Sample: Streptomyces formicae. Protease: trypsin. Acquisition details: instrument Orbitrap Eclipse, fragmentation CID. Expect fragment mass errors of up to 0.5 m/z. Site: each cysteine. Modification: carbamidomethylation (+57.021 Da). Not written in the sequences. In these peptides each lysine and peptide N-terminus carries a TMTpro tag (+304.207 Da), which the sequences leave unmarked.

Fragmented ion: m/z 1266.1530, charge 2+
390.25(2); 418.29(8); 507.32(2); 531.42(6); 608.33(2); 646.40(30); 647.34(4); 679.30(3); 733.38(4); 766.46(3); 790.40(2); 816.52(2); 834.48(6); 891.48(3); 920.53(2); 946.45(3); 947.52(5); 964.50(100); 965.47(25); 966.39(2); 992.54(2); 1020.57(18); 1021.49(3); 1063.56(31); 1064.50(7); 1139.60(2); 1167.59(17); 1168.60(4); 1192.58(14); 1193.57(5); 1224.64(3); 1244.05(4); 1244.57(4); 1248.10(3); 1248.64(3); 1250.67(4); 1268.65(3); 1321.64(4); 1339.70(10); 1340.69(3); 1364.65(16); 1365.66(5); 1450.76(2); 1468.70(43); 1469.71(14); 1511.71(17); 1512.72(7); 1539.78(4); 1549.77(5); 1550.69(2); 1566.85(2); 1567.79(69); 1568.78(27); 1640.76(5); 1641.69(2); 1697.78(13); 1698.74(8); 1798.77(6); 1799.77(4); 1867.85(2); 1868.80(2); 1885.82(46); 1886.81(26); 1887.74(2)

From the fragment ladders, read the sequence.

The neutral mass of the precursor (m/z 1266.1530, 2+) is 2530.291 Da.

The y-ion series, read from the C-terminus, with a start of 19.018 (water plus a proton):
y? 507.32: +488.30 = a gap, left open
y? 608.33: +101.01 = T
y? 679.30: +70.97 = A
y? 766.46: +87.16 = S
y? 964.50: +198.04 = a gap that fits P + T, or V + V (order open)
y? 1063.56: +99.06 = V
y? 1192.58: +129.02 = E
y? 1364.65: +172.07 = a gap that fits A + T, or D + G (order open)
y? 1511.71: +147.06 = F
y? 1640.76: +129.05 = E
y? 1697.78: +57.02 = G
y? 1798.77: +100.99 = T
y? 1885.82: +87.05 = S
How far from the last y ion to MH+? 645.48 = a gap, left open

With a proton (1.007) as the starting point, the b ladder from the N-terminus reads:
b1 418.29: +417.28 = L/I with the terminal +304.21
b2 531.42: +113.13 = L/I
b3 646.40: +114.98 = D
b4 733.38: +86.98 = S
b5 834.48: +101.10 = T
b6 891.48: +57.00 = G
b7 1020.57: +129.09 = E
b8 1167.59: +147.02 = F
b9 1268.65: +101.06 = T
b10 1339.70: +71.05 = A
b11 1468.70: +129.00 = E
b12 1567.79: +99.09 = V

Putting the steps together: LLDSTGEFTAEV<198.04>SAT<488.30>. This is not a full sequence. L is written for L/I.

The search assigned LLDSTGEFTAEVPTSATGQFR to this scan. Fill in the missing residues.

198.04 Da is PT, whose residues add up to 198.100.
488.30 Da is GQFR, whose residues add up to 488.250.
The peptide's calculated mass is 2530.288 Da.

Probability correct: 0.99
Ion assignments: 964.50 -> y(9); 1567.79 -> b(12); 1885.82 -> y(18); 1468.70 -> b(11); 1063.56 -> y(10); 646.40 -> b(3); 1568.78 -> b(12)+i; 1886.81 -> y(18)+i; 965.47 -> y(9)+i; 1020.57 -> b(7); 1511.71 -> y(14); 1167.59 -> b(8); 1364.65 -> y(13); 1192.58 -> y(11); 1469.71 -> b(11)+i; 1697.78 -> y(16); 1339.70 -> b(10); 418.29 -> b(1); 1698.74 -> y(16)+i; 1064.50 -> y(10)+i; 1512.72 -> y(14)+i; 834.48 -> b(5); 1798.77 -> y(17); 531.42 -> b(2); 1549.77 -> b(12)-H2O; 1365.66 -> y(13)+i; 947.52 -> y(9)-NH3; 1193.57 -> y(11)+i; 1640.76 -> y(15); 733.38 -> b(4); 647.34 -> b(3)+i; 1321.64 -> b(10)-H2O; 1250.67 -> b(9)-H2O; 1539.78 -> a(12); 1799.77 -> y(17)+i; 1168.60 -> b(8)+i; 891.48 -> b(6); 766.46 -> y(7); 1340.69 -> b(10)+i; 1021.49 -> b(7)+i; 1268.65 -> b(9); 946.45 -> y(9)-H2O; 679.30 -> y(6); 816.52 -> b(5)-H2O; 390.25 -> a(1); 1867.85 -> y(18)-H2O; 992.54 -> a(7); 1450.76 -> b(11)-H2O; 608.33 -> y(5); 1641.69 -> y(15)+i; 1139.60 -> a(8); 1550.69 -> b(12)-H2O+i; 507.32 -> y(4)